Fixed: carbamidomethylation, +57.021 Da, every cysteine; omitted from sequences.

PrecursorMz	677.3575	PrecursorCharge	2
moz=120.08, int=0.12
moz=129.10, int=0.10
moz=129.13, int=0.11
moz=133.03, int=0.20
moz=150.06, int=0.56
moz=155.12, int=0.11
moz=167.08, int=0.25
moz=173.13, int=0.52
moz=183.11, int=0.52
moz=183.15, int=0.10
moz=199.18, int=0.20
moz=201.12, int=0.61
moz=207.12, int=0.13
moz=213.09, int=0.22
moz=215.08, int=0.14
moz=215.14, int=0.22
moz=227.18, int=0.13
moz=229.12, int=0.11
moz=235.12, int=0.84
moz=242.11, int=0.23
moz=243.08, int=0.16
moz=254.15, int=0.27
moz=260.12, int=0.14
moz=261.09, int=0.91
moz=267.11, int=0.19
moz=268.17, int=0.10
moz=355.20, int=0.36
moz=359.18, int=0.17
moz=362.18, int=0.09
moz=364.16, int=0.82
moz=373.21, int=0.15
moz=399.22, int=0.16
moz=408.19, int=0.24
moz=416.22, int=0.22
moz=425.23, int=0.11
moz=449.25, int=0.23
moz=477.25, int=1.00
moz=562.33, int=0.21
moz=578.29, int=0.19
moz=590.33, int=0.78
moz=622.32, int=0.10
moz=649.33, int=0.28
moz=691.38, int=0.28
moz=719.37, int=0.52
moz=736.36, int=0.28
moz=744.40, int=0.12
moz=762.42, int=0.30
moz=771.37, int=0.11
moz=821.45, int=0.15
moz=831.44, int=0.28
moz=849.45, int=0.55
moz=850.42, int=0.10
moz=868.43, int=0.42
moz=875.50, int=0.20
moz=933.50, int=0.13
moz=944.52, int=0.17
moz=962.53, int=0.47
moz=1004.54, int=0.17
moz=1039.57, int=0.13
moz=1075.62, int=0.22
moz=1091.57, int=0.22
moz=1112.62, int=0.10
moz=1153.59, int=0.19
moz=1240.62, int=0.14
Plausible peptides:
1) LSATLPHEILEM, probability 0.99
PTMs: none
Chemical formula: C60H100N14O19S
Calculated mass: 1352.7010 Da
Error: -0.4 ppm
Explained intensity: 61%
Backbone bonds with an ion: 9 of 11
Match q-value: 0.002
Observed mass: 1352.700 Da
Specificity: one end was not made by the enzyme
Order not fixed by the main ion series: A3-T4, H7-E8
Peak labels: {"150.06": "y1", "173.13": "a2", "183.11": "b2-18", "201.12": "b2", "242.11": "int SAT-18", "254.15": "b3-18", "260.12": "int SAT", "261.09": "y2-18", "355.20": "b4-18", "364.16": "int PHE", "373.21": "b4", "416.22": "b8-18^2+", "425.23": "b8^2+", "449.25": "int TLPH", "477.25": "int LPHE", "590.33": "int PHEIL", "719.37": "int PHEILE", "771.37": "y6", "821.45": "a8", "831.44": "b8-18", "849.45": "b8", "850.42": "y7-18", "868.43": "y7", "944.52": "b9-18", "962.53": "b9", "1075.62": "b10", "1153.59": "y10", "1240.62": "y11"}

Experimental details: Species sampled: Caenorhabditis elegans. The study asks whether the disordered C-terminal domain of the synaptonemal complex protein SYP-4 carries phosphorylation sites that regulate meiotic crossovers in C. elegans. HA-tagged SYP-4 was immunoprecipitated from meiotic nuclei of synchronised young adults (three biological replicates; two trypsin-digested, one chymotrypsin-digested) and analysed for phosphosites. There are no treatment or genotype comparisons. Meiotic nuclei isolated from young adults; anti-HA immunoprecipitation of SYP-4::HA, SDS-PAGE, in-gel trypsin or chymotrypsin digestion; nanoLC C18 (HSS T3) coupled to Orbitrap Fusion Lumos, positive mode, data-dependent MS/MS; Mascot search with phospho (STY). Conditions of this sample: strain: syp-4::ha(ie29); gfp::cosa-1(meIs8); genotype: HA-tagged SYP-4, GFP-tagged COSA-1; material: meiotic nuclei from germline; time: young adult (48 hours after L1); medium: peptone-enriched nematode growth medium with E. coli OP50; treatment: bait: anti-HA antibody (SYP-4::HA); extract: anti-HA immunoprecipitation, in-gel digestion. The enzyme used for digestion was chymotrypsin.